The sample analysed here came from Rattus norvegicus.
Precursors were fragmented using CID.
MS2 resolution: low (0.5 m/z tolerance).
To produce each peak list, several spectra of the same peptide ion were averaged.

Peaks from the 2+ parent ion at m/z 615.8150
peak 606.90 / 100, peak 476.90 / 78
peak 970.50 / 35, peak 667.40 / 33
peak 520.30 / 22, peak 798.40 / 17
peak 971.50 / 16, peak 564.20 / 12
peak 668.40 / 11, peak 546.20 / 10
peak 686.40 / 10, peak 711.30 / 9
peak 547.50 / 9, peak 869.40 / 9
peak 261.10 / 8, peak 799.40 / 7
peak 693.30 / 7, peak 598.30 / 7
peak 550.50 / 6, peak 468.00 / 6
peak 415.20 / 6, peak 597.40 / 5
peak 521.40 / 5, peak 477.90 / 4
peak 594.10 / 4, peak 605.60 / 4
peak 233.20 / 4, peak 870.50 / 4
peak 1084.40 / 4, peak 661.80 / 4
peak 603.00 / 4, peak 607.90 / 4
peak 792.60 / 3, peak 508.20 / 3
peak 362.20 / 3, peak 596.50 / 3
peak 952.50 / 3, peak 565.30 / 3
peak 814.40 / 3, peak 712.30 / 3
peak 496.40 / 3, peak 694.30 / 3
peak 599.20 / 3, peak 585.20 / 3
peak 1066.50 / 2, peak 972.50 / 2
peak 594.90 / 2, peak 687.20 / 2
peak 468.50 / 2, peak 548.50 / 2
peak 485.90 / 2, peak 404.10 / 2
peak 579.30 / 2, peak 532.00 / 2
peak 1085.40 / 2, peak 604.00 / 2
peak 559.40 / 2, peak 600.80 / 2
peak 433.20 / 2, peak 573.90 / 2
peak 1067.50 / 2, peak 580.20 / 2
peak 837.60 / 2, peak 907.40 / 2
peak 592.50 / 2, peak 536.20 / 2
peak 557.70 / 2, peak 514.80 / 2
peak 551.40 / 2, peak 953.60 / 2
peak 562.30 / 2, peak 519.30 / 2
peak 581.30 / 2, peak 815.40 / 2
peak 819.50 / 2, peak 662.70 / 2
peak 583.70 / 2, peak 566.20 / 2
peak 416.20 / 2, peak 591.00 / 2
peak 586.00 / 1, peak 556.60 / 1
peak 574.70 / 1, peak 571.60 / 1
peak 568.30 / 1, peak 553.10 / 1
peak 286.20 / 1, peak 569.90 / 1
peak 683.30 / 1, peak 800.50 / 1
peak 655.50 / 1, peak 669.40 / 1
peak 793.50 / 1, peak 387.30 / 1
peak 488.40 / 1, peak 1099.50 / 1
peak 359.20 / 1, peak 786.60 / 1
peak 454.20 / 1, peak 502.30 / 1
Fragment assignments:
* 520.30 = y4
* 667.40 = y5 +F
* 798.40 = y6 +M
* 869.40 = y7 +A
* 970.50 = y8 +T
* 559.40 = y9^2 +F
* 261.10 = b2 +IF
* 362.20 = b3 +T
* 433.20 = b4 +A
* 564.20 = b5 +M
* 711.30 = b6 +F
* 952.50 = y8-18
* 476.90 = y8-18^2
* 415.20 = b4-18
* 546.20 = b5-18
* 693.30 = b6-18
* 1066.50 = b9-18
* 233.20 = a2
* 606.90 = parent-18^2
* 416.20 = b4-18 13C
* 521.40 = y4 13C
* 565.30 = b5 13C
* 668.40 = y5 13C
* 694.30 = b6-18 13C
* 712.30 = b6 13C
* 799.40 = y6 13C
* 870.50 = y7 13C
* 953.60 = y8-18 13C
* 971.50 = y8 13C
* 1067.50 = b9-18 13C
Top candidate: IFTAMFPFEK (prob. 99%)
Monoisotopic mass: 1229.6155 Da
Intensity explained: 70%
Cleavages seen: 6 of 9
Order not shown by the fragments: P7-K10